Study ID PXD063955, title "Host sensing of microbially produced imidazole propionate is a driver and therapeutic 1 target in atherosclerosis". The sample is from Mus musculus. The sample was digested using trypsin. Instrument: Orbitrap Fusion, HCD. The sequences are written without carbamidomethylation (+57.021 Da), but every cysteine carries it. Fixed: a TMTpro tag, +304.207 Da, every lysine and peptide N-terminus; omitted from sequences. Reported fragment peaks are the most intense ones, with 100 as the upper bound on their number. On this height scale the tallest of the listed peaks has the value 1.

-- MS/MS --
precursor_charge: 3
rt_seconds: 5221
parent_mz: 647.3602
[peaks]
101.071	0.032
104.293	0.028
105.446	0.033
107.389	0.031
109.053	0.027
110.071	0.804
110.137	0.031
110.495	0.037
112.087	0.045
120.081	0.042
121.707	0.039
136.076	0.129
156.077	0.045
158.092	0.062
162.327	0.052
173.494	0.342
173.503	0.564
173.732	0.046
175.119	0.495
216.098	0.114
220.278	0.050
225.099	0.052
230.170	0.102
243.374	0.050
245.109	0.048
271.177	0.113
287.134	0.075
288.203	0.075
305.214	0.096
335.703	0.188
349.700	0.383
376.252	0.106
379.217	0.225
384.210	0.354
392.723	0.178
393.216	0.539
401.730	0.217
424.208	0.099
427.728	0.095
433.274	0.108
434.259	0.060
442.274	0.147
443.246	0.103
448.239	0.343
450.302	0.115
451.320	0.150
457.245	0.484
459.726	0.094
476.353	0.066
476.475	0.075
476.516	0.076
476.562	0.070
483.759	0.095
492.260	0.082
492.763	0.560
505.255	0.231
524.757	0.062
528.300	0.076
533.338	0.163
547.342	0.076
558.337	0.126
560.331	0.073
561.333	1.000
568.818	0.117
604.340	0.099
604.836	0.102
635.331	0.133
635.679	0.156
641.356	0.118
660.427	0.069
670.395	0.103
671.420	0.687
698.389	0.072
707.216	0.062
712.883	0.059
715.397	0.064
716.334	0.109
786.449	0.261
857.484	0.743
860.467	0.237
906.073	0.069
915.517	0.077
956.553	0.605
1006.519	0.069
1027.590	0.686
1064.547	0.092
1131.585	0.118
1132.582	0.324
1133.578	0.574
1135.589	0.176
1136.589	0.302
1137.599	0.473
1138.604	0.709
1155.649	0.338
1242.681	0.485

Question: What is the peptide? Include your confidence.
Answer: AGQHSQAVADLQAALR (confident, 99%)

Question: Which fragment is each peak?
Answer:
561.333  b3
110.071  immonium H
857.484  y8
671.420  y6
1027.590  y10
956.553  y9
492.763  b7²⁺
393.216  b5²⁺
175.119  y1
1242.681  y12
457.245  b6²⁺
1137.599  b9-NH3
349.700  b4²⁺
384.210  b5-H2O²⁺
448.239  b6-H2O²⁺
1155.649  y11
786.449  y7
533.338  a3
635.331  b10²⁺
558.337  y5
641.356  parent-H2O³⁺
216.098  int(SQ)
271.177  y2-NH3
433.274  b2
376.252  b1
670.395  a4
305.214  tag ion
483.759  b7-H2O²⁺
287.134  int(SQA)
288.203  y2
698.389  b4
158.092  y1-NH3
225.099  int(HS)
112.087  immonium R-NH3
101.071  immonium Q

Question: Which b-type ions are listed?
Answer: b1, b2, b3, b4, b5, b6, b7 and b10.

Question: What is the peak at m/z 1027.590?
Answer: m/z 1027.590 = y10; the last 10 residues (AVADLQAALR), charge 1+.

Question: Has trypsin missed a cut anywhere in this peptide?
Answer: None were missed.